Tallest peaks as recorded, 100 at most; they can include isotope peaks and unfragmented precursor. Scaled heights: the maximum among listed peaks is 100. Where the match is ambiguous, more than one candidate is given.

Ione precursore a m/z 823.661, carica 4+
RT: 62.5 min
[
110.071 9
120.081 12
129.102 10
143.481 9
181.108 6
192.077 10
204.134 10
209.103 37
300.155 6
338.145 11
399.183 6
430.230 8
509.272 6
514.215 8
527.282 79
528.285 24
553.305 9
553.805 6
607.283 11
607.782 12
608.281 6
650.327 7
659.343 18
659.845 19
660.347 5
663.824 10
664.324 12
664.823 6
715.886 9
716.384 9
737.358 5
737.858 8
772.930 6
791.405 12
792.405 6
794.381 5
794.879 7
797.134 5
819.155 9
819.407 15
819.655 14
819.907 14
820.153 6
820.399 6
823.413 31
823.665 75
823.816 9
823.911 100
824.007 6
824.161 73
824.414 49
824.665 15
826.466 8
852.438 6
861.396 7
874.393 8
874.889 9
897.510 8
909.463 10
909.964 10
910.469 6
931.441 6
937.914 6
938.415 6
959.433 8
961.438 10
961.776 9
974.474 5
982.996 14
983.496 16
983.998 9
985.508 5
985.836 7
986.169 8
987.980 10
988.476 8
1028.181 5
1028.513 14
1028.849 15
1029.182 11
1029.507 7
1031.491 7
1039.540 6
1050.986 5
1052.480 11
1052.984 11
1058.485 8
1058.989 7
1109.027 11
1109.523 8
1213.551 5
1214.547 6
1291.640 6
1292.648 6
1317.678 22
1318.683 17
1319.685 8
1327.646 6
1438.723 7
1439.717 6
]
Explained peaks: 204.134 = y2 | 430.230 = y4 | 527.282 = y5 | 826.466 = y8 | 897.510 = y9 | 553.305 = y11(2+) | 1317.678 = y13 | 659.343 = y13(2+) | 715.886 = y14(2+) | 852.438 = y16(2+) | 909.463 = y17(2+) | 982.996 = y18(2+) | 1039.540 = y19(2+) | 1028.181 = y28(3+) | 209.103 = b2 | 338.145 = b3 | 1213.551 = b11 | 607.283 = b11(2+) | 663.824 = b12(2+) | 737.358 = b13(2+) | 794.381 = b14(2+) | 874.393 = b15(2+) | 129.102 = y1-18 | 509.272 = y5-18 | 181.108 = a2 | 819.155 = p-17(4+) | 823.413 = p(4+) | 110.071 = H immonium | 120.081 = F immonium | 528.285 = y5+i | 553.805 = y11(2+)+i | 607.782 = b11(2+)+i | 608.281 = b11(2+)+2i | 659.845 = y13(2+)+i | 660.347 = y13(2+)+2i | 664.324 = b12(2+)+i | 664.823 = b12(2+)+2i | 716.384 = y14(2+)+i | 737.858 = b13(2+)+i | 794.879 = b14(2+)+i | 819.407 = p-17(4+)+i | 819.655 = p-17(4+)+2i | 819.907 = p-17(4+)+3i | 823.665 = p(4+)+i | 823.911 = p(4+)+2i | 824.161 = p(4+)+3i | 874.889 = b15(2+)+i | 909.964 = y17(2+)+i | 910.469 = y17(2+)+2i | 983.496 = y18(2+)+i | 983.998 = y18(2+)+2i | 1028.513 = y28(3+)+i | 1028.849 = y28(3+)+2i | 1029.182 = y28(3+)+3i | 1214.547 = b11+i | 1318.683 = y13+i | 1319.685 = y13+2i
Likeliest peptide: AHESVNKDFGQIFNC[+57.0215]LLPDAHASLVPPEGK at M+1
Chance of being right: 90%
Formula: C146H224N40O45S
Calculated mass: 3289.6190 Da
Explained intensity: 71%
Protein's organism: Caenorhabditis elegans
Residues whose order the peaks leave open: A1-H2, S4-Q11, P18-D19, A20-H21, S23-V25, P27-E28, G29-K30

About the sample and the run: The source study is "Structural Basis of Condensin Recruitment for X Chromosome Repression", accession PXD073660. The material is from Caenorhabditis elegans. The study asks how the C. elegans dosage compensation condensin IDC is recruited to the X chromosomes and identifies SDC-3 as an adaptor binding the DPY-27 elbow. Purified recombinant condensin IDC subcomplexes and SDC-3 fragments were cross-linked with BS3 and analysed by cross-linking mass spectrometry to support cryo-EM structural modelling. Experimental condition: treatment: BS3 cross-linking; dose: 0.5 mM BS3; extract: in-gel trypsin digest of cross-linked bands. The enzyme used for digestion was trypsin. These spectra were measured on Orbitrap Ascend.